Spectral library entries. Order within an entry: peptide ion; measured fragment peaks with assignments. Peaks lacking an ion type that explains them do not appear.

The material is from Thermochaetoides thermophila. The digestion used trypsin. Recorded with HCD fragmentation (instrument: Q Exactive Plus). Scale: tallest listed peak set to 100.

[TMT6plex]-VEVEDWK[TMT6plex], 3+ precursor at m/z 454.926
102.055 3 E immonium
159.091 31 W immonium
230.170 19 cleaved tag
273.167 12 y2-NH3++
301.243 6 a1
329.238 13 b1
376.275 100 y1
430.285 7 a2
458.280 60 b2
529.354 9 a3
557.349 33 b3
562.354 28 y2
658.396 4 a4
659.365 3 y3-H2O
677.381 17 y3
686.391 13 b4
788.414 4 y4-H2O
801.418 24 b5
Probability correct: 99%

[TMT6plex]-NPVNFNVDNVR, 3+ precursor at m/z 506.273
120.080 31 F immonium
175.118 12 y1
230.170 8 cleaved tag
234.123 4 int(NF-CO)
262.118 6 int(NF)
316.217 4 a1
344.212 100 b1
388.229 20 y3
441.265 11 b2
503.256 28 y4
512.338 7 a3
540.333 25 b3
602.324 22 y5
626.382 4 a4
654.376 41 b4
699.340 8 y6-NH3
716.367 26 y6
801.444 8 b5
846.409 4 y7-NH3
863.434 14 y7
915.487 4 b6
960.450 11 y8-NH3
977.477 22 y8
Probability correct: 99%

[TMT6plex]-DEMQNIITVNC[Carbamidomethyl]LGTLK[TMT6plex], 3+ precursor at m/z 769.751
201.123 5 int(TV)
230.170 14 cleaved tag
275.080 8 int(NC[Carbamidomethyl])
376.275 48 y1
474.238 10 b2
489.359 26 y2
590.406 20 y3
605.279 18 b3
629.417 9 y4-H2O
647.428 88 y4
733.338 30 b4
742.502 5 y5-H2O
760.512 32 y5
819.384 5 a5
847.380 100 b5
920.542 18 y6
932.469 10 a6
960.464 63 b6
1017.565 6 y7-NH3
1034.585 31 y7
1045.555 4 a7
1073.548 36 b7
1133.656 6 y8
1156.584 18 b8-H2O
1174.596 11 b8
1234.700 11 y9
1255.654 5 b9-H2O
Probability correct: 99%

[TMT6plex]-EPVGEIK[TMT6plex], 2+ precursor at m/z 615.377
230.170 37 cleaved tag
331.217 23 a1
359.212 70 b1
376.275 21 y1
383.191 3 int(PVGE)
436.275 6 y6++
456.264 3 b2
489.358 13 y2
527.340 3 a3
555.332 7 b3
606.378 4 precursor-H2O++
612.353 3 b4
618.403 3 y3
675.423 24 y4
741.397 13 b5
774.492 7 y5
854.479 7 b6
871.543 100 y6
Probability correct: 99%